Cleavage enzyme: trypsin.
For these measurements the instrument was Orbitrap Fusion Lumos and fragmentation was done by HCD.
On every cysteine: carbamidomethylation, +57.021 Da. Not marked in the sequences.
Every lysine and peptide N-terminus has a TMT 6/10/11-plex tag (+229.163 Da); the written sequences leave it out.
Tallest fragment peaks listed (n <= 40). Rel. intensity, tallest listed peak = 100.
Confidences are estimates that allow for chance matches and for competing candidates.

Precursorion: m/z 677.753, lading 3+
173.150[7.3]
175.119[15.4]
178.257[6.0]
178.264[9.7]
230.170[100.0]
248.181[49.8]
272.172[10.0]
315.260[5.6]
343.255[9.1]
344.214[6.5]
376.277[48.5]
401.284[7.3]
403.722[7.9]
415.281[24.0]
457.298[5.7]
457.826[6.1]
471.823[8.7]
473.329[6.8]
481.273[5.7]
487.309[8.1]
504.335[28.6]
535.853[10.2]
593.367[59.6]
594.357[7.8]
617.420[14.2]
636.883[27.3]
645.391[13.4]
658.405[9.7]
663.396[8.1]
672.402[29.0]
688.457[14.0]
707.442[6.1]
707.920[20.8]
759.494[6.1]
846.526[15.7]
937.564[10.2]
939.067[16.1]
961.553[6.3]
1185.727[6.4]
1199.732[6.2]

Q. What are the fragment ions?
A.
ion	m/z
y1 +K	376.28
y2 +Q	504.34
y3 +I	617.42
y4 +A	688.46
y5 +A	759.49
y6 +S	846.53
y7 +D	961.55
b1 +L	343.26
b3^2+ +KE	415.28
b4^2+ +L	471.82
b5^2+ +Q	535.85
b6 +D	1185.73
b6^2+	593.37
b7^2+ +S	636.88
b8^2+ +A	672.40
b9^2+ +A	707.92
y2-NH3	487.31
b8-H2O^2+	663.40
a1	315.26
whole tag	230.17

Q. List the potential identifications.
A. LKELQDSAAIQK 99%

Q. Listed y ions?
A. y1, y2, y3, y4, y5, y6 and y7.

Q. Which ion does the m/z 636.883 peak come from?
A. The ion at m/z 636.883 is b7^2+, corresponding to the first 7 residues (LKELQDS), charge 2+.